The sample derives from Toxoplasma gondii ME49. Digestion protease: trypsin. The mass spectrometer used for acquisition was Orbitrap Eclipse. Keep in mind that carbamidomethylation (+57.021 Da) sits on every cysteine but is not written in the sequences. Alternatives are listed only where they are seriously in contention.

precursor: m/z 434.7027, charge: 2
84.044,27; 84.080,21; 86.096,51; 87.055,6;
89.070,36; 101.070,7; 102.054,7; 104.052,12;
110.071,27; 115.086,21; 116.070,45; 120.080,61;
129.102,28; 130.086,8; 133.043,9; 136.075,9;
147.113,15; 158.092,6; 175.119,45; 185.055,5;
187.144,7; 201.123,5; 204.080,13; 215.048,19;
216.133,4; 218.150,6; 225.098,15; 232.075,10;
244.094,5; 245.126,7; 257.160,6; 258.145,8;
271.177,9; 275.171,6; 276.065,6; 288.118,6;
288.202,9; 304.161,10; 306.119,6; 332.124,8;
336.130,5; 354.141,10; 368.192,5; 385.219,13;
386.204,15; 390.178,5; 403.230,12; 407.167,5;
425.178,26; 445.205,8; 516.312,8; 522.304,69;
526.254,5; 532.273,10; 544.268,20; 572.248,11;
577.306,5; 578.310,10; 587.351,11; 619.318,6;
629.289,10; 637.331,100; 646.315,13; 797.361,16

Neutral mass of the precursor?
The expression (m/z − 1.00728) × 2 evaluates to 867.391 Da.

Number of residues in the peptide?
Its length is 7 residues.

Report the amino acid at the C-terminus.
Arginine, R.

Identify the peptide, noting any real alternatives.
ACDSFLR (confident)

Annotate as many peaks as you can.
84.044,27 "?"; 84.080,21 "?"; 86.096,51 "L/I immonium"; 87.055,6 "?";
89.070,36 "?"; 101.070,7 "?"; 102.054,7 "?"; 104.052,12 "?";
110.071,27 "?"; 115.086,21 "?"; 116.070,45 "?"; 120.080,61 "F immonium";
129.102,28 "?"; 130.086,8 "?"; 133.043,9 "C(cam) immonium"; 136.075,9 "?";
147.113,15 "?"; 158.092,6 "y1-NH3"; 175.119,45 "y1"; 185.055,5 "?";
187.144,7 "?"; 201.123,5 "?"; 204.080,13 "a2"; 215.048,19 "?";
216.133,4 "?"; 218.150,6 "?"; 225.098,15 "?"; 232.075,10 "b2";
244.094,5 "?"; 245.126,7 "?"; 257.160,6 "?"; 258.145,8 "?";
271.177,9 "y2-NH3"; 275.171,6 "?"; 276.065,6 "?"; 288.118,6 "?";
288.202,9 "y2"; 304.161,10 "?"; 306.119,6 "?"; 332.124,8 "?";
336.130,5 "?"; 354.141,10 "?"; 368.192,5 "?"; 385.219,13 "?";
386.204,15 "?"; 390.178,5 "y6-H2O 2+"; 403.230,12 "?"; 407.167,5 "?";
425.178,26 "?"; 445.205,8 "?"; 516.312,8 "?"; 522.304,69 "y4";
526.254,5 "?"; 532.273,10 "?"; 544.268,20 "?"; 572.248,11 "?";
577.306,5 "?"; 578.310,10 "?"; 587.351,11 "?"; 619.318,6 "y5-H2O";
629.289,10 "?"; 637.331,100 "y5"; 646.315,13 "?"; 797.361,16 "y6"
Likely interfering peptide: GGSKDVLNEVER, charge 3, m/z 434.89; its peaks: 304.16 = y2 | 403.23 = y3 | 445.21 = b5 | 532.27 = y4 | 646.32 = y5